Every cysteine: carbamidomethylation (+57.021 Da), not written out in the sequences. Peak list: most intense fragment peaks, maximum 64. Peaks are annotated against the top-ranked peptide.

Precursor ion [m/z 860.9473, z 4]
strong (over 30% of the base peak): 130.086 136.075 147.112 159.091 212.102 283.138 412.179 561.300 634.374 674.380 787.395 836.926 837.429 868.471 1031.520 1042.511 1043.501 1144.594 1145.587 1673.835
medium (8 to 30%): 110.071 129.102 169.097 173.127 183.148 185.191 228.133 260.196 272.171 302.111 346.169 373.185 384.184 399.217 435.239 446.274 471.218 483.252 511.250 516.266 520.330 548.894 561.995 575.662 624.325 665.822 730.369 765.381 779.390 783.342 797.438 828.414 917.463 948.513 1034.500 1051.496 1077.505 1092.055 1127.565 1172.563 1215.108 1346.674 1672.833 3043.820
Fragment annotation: imm. H = 110.071, y1-H2O+ = 129.102, y1-NH3+ = 130.086, imm. Y = 136.075, y1+ = 147.112, imm. W = 159.091, internal-PN = 212.102, internal-LN = 228.133, y2+ = 260.196, internal-PNA = 283.138, internal-DW = 302.111, b6++ = 399.217, internal-PNAE = 412.179, y3+ = 446.274, internal-LNNE = 471.218, internal-PNAEV = 511.250, b8++ = 516.266, b4+ = 520.330, y4+ = 561.300, b5+ = 634.374, y5+ = 674.380, b12++ = 730.369, b13++ = 787.395, b6+ = 797.438, b14-NH3++ = 828.414, b14++ = 836.926, b14++ iso1 = 837.429, b7+ = 868.471, y7+ = 917.463, y8+ = 1031.520, b18++ = 1042.511, b19++ = 1092.055, b9-H2O+ = 1127.565, y9+ = 1144.594, b9+ = 1145.587, b11+ = 1346.674, b14+ = 1672.833, b14+ iso1 = 1673.835
Possible peptides:
- RHLLNYAYNSNINVPNAEVLLNNEIDWLK with an M+1 precursor (fairly confident)
Mods: none | Formula: C155H239N43O46 | Share of listed intensity explained: 77% | Bonds covered: 20 of 28 | Taxon: Homo sapiens | Measured neutral mass: 3439.760 Da (M+1 peak) | Residues whose order the peaks leave open: R1-L4, S10-N11, P15-E18, N23-E24

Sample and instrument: Sample source (organism): Homo sapiens. MS2 fragmentation method: HCD.